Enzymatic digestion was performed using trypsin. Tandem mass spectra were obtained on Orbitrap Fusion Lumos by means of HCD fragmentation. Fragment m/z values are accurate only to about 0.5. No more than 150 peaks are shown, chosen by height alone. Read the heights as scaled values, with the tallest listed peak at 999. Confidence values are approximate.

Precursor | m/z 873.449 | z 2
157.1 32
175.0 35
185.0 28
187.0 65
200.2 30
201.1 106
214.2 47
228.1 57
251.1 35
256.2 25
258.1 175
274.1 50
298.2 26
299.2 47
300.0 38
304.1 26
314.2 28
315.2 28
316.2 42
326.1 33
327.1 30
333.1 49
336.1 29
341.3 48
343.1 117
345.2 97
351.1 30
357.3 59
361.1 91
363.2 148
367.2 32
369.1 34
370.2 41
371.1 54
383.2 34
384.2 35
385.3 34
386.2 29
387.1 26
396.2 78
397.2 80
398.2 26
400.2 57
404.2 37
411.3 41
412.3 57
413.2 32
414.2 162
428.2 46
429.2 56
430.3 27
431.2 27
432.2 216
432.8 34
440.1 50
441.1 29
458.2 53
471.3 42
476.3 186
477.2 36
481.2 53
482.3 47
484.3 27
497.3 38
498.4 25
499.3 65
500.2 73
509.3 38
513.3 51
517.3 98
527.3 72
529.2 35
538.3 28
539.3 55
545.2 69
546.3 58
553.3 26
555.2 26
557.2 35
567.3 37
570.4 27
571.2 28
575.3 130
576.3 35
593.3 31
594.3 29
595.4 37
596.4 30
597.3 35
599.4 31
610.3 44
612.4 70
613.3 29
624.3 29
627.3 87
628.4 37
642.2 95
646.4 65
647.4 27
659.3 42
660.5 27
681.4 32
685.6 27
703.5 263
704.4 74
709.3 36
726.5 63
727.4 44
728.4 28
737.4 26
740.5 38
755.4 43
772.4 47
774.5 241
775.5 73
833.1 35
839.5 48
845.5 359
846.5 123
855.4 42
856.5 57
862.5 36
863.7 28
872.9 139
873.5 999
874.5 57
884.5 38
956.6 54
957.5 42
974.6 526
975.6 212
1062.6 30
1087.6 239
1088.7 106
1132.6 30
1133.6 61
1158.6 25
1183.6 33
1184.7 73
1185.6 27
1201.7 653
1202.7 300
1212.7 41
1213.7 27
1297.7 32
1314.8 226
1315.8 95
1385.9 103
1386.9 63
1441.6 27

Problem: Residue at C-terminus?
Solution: K, lysine.

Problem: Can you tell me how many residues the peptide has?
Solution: Peptide length = 18 residues.

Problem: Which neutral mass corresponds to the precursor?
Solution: (m/z − 1.00728) × 2 = 1744.883 Da.

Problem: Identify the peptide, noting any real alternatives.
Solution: SSGEAINLEAAGAVLSEK, 0.99

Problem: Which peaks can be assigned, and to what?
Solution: 157.1 -> b2-H2O+, 175.0 -> b2+, 214.2 -> b3-H2O+, 258.1 -> y2-H2O+, 333.1 -> a4+, 343.1 -> b4-H2O+, 345.2 -> y3-H2O+, 361.1 -> b4+, 363.2 -> y3+, 404.2 -> a5+, 414.2 -> b5-H2O+, 432.2 -> b5+, 458.2 -> y4-H2O+, 476.3 -> y4+, 477.2 -> y4+ M+1, 517.3 -> a6+, 527.3 -> b6-H2O+, 545.2 -> b6+, 575.3 -> y5+, 576.3 -> y5+ M+1, 642.2 -> b7-NH3+, 646.4 -> y6+, 647.4 -> y6+ M+1, 659.3 -> b7+, 703.5 -> y7+, 704.4 -> y7+ M+1, 755.4 -> b8-NH3+, 772.4 -> b8+, 774.5 -> y8+, 775.5 -> y8+ M+1, 845.5 -> y9+, 846.5 -> y9+ M+1, 884.5 -> b9-NH3+, 956.6 -> y10-H2O+, 974.6 -> y10+, 975.6 -> y10+ M+1, 1087.6 -> y11+, 1088.7 -> y11+ M+1, 1184.7 -> y12-NH3+, 1185.6 -> y12-NH3+ M+1, 1201.7 -> y12+, 1202.7 -> y12+ M+1, 1297.7 -> y13-NH3+, 1314.8 -> y13+, 1315.8 -> y13+ M+1, 1385.9 -> y14+, 1386.9 -> y14+ M+1

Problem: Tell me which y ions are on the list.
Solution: y3, y4, y5, y6, y7, y8, y9, y10, y11, y12, y13 and y14.

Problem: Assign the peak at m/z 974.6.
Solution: Identity of m/z 974.6: y10+ - the last 10 residues (EAAGAVLSEK), charge 1+.